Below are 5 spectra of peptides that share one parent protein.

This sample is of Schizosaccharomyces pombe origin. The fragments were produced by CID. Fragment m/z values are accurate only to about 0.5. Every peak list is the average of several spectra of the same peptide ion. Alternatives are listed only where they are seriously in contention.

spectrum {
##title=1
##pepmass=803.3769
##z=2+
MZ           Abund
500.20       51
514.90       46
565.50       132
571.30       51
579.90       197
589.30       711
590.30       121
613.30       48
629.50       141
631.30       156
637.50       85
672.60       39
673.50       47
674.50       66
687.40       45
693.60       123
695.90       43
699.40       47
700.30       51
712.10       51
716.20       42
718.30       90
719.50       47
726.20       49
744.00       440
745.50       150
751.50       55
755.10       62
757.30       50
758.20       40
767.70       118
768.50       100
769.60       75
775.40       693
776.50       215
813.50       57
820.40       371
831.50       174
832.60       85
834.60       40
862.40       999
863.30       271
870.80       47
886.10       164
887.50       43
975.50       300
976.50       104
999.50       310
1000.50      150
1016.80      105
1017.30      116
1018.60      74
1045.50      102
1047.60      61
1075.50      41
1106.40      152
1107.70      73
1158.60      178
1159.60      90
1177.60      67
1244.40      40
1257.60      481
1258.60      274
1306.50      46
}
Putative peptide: AVEEAMISWPESEK, 0.99
Annotation:
500.20	b5
571.30	y5-H2O
589.30	y5
590.30	y5 isotope
613.30	b6-H2O
631.30	b6
718.30	y12(2+)
757.30	y6-H2O
775.40	y6
776.50	y6 isotope
813.50	b8-H2O
831.50	b8
832.60	b8 isotope
862.40	y7
863.30	y7 isotope
975.50	y8
976.50	y8 isotope
999.50	b9-H2O
1000.50	b9-H2O isotope
1106.40	y9
1177.60	y10

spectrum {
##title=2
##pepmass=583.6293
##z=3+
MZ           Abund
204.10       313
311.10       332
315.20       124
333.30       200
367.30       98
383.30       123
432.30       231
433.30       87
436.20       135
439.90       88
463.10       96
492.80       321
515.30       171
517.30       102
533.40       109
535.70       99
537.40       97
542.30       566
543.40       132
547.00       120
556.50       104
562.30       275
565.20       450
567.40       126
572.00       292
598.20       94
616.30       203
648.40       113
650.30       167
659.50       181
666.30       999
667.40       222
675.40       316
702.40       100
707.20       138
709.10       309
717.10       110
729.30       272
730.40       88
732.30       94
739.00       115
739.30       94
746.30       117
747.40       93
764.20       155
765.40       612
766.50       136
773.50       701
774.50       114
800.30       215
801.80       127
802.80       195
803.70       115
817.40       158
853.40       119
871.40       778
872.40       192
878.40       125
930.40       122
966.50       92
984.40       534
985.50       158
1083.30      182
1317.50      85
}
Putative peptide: GSQDEVIAALVSM(ox)VEGK, 0.99
Annotation:
204.10	y2
315.20	y3-H2O
333.30	y3
383.30	y7(2+)
432.30	y4
433.30	y4 isotope
436.20	b9(2+)
439.90	y8(2+)
492.80	b10(2+)
517.30	b5
533.40	b11-H2O(2+)
542.30	b11(2+)
562.30	y5-NH3
567.40	y11(2+)
598.20	b6-H2O
616.30	b6
650.30	b13-H2O(2+)
659.50	b13(2+)
666.30	y6
667.40	y6 isotope
709.10	b14(2+)
729.30	b7
730.40	b7 isotope
739.00	y14(2+)
765.40	y7
766.50	y7 isotope
773.50	b15(2+)
800.30	b8
801.80	b16(2+)
802.80	y15(2+)
853.40	b9-H2O
871.40	b9
872.40	b9 isotope
878.40	y8
966.50	b10-H2O
984.40	b10
985.50	b10 isotope
1317.50	b13

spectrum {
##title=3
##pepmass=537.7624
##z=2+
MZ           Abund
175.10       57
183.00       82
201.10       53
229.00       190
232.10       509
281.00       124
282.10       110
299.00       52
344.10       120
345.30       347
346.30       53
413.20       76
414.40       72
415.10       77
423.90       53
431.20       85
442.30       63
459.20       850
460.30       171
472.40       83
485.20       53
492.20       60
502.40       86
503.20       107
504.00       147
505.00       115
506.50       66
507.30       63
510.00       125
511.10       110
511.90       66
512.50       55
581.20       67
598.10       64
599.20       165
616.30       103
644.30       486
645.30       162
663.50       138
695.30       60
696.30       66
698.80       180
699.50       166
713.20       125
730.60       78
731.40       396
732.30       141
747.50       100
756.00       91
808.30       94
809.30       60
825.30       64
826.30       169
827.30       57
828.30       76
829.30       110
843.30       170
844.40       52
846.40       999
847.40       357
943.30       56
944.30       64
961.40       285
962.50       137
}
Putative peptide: IDDSNANIGR, 0.99
Annotation:
175.10	y1
201.10	a2
229.00	b2
232.10	y2
344.10	b3
345.30	y3
413.20	b4-H2O
423.90	y8(2+)
431.20	b4
442.30	y4-NH3
459.20	y4
460.30	y4 isotope
599.20	b6-NH3
616.30	b6
644.30	y6
645.30	y6 isotope
713.20	b7-NH3
731.40	y7
732.30	y7 isotope
825.30	b8-H2O
826.30	b8-NH3
827.30	b8-NH3 isotope
828.30	y8-H2O
829.30	y8-NH3
843.30	b8
844.40	b8 isotope
846.40	y8
847.40	y8 isotope
943.30	y9-H2O
944.30	y9-NH3
961.40	y9
962.50	y9 isotope

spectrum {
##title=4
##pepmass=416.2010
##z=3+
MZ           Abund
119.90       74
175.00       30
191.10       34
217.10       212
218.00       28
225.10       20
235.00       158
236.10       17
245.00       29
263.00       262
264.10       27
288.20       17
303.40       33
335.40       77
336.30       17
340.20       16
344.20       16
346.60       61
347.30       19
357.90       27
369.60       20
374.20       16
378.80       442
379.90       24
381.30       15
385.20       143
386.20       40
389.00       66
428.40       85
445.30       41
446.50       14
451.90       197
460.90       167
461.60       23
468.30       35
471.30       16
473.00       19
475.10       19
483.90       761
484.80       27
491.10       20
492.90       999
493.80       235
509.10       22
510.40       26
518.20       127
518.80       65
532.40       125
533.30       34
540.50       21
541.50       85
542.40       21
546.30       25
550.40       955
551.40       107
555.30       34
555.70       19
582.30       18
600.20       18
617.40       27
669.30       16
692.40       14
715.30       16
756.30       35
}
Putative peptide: FDEVSHM(ox)PLR, 0.99
Annotation:
175.00	y1
235.00	a2
245.00	b2-H2O
263.00	b2
335.40	y5(2+)
378.80	y6(2+)
385.20	y3
386.20	y3 isotope
428.40	y7(2+)
483.90	y8-H2O(2+)
491.10	b4
492.90	y8(2+)
532.40	y4
533.30	y4 isotope
550.40	y9(2+)
756.30	y6

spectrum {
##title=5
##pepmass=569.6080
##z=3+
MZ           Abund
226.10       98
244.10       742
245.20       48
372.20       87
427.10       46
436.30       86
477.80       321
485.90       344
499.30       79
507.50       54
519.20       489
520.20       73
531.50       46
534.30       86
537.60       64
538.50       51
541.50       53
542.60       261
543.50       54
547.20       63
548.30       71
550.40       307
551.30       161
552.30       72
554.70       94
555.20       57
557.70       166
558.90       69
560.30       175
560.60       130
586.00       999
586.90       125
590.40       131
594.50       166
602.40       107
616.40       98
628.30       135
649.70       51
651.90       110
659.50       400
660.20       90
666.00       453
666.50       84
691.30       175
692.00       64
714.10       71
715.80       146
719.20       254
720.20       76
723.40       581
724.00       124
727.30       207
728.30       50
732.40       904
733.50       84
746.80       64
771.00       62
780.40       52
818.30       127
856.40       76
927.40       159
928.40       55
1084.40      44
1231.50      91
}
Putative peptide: EFLM(ox)AEVEHFVDPK, 0.99
Annotation:
226.10	y2-H2O
244.10	y2
436.30	y7(2+)
477.80	y12(3+)
485.90	y8(2+)
519.20	b4-H2O
520.20	b4-H2O isotope
550.40	y9(2+)
586.00	y10(2+)
590.40	b5-H2O
616.40	b10-H2O(2+)
659.50	y11(2+)
666.00	b11-H2O(2+)
715.80	y12(2+)
719.20	b6-H2O
720.20	b6-H2O isotope
723.40	b12-H2O(2+)
732.40	b12(2+)
780.40	y13-H2O(2+)
818.30	b7-H2O
1084.40	b9-H2O
1231.50	b10-H2O

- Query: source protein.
  Putative glycine--tRNA ligase (grs1, Q10179).

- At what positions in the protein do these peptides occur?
  EFLMAEVEHFVDPK (267-280), FDEVSHMPLR (287-296), AVEEAMISWPESEK (437-450), IDDSNANIGR (570-579), GSQDEVIAALVSMVEGK (618-634).

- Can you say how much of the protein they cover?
  covered=65; length=652 residues; coverage=10%